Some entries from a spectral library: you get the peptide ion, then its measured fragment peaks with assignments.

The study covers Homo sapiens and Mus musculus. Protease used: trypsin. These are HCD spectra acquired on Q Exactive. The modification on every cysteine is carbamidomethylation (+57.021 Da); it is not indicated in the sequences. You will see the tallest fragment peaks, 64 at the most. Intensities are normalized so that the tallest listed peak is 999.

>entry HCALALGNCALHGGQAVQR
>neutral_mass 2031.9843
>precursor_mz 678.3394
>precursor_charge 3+
Peak,m/z,RelativeIntensity,assignment
1,147.113,126,
2,155.093,325,
3,171.077,158,
4,175.119,200,y1
5,189.087,330,
6,199.181,332,
7,217.082,415,
8,218.150,85,
9,227.176,271,
10,232.076,155,int CA
11,240.135,176,
12,258.146,130,
13,260.115,93,
14,281.069,123,
15,298.097,753,b2
16,298.212,82,int LAL
17,345.160,150,int CAL
18,351.123,153,b3-H2O
19,369.134,164,b3
20,416.197,81,int CALA
21,426.726,398,y8^2
22,438.236,170,
23,453.718,121,
24,482.221,108,b4
25,499.218,106,b9^2
26,537.305,87,
27,553.253,181,b5
28,622.354,105,
29,655.817,84,y12^2
30,658.365,175,y6
31,659.816,95,b12^2
32,660.314,123,b12^2 isotope
33,661.337,125,
34,666.344,181,b6
35,667.336,95,
36,672.336,120,precursor-H2O^3
37,684.334,277,y13^2
38,703.370,124,
39,715.386,999,y7
40,740.875,206,y14^2
41,741.377,229,y14^2 isotope
42,766.391,87,
43,776.395,359,y15^2
44,814.402,88,
45,831.426,199,
46,832.938,261,y16^2
47,837.406,127,b8
48,852.445,802,y8
49,863.463,206,
50,868.458,415,y17^2
51,901.432,94,
52,923.435,85,
53,948.470,309,y18^2
54,960.464,172,
55,964.509,95,
56,965.528,289,y9
57,1036.576,138,y10
58,1061.517,202,
59,1068.477,156,b10
60,1093.535,81,
61,1132.551,322,
62,1181.558,202,b11
63,1196.588,99,y11
64,1367.663,166,y13
//
Certainty: 99%

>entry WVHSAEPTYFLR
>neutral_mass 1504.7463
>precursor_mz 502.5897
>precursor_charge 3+
Peak,m/z,RelativeIntensity,assignment
1,110.072,293,imm H
2,117.103,85,
3,119.050,65,
4,120.081,575,imm F
5,128.107,65,
6,129.102,582,
7,130.087,171,
8,133.043,74,
9,136.076,999,imm Y
10,143.118,122,
11,147.113,212,
12,155.082,92,
13,157.134,108,
14,159.092,238,imm W
15,171.113,130,
16,173.129,124,
17,175.119,419,y1
18,197.129,67,
19,199.108,68,
20,199.181,800,
21,201.124,173,
22,211.108,74,
23,227.103,66,
24,227.175,248,
25,228.134,104,
26,245.077,72,
27,247.108,450,
28,251.101,70,
29,275.102,136,
30,288.204,129,y2
31,332.193,122,
32,398.723,70,y6^2
33,431.274,107,
34,435.273,217,y3
35,461.236,73,
36,472.182,83,
37,522.297,117,
38,526.272,81,
39,544.357,90,
40,567.329,110,
41,574.318,93,
42,575.324,110,
43,594.829,95,
44,595.331,125,
45,598.336,268,y4
46,615.397,208,
47,635.281,98,
48,638.363,174,
49,651.335,182,y11-H2O^2
50,686.434,194,
51,687.425,87,
52,688.410,97,
53,699.385,135,y5
54,702.364,65,
55,710.324,110,b6
56,774.437,332,
57,775.439,902,
58,777.423,84,
59,778.422,100,y6-H2O
60,796.436,93,y6
61,798.447,98,
62,888.525,221,
63,889.507,85,
64,985.463,143,
//
Certainty: 99%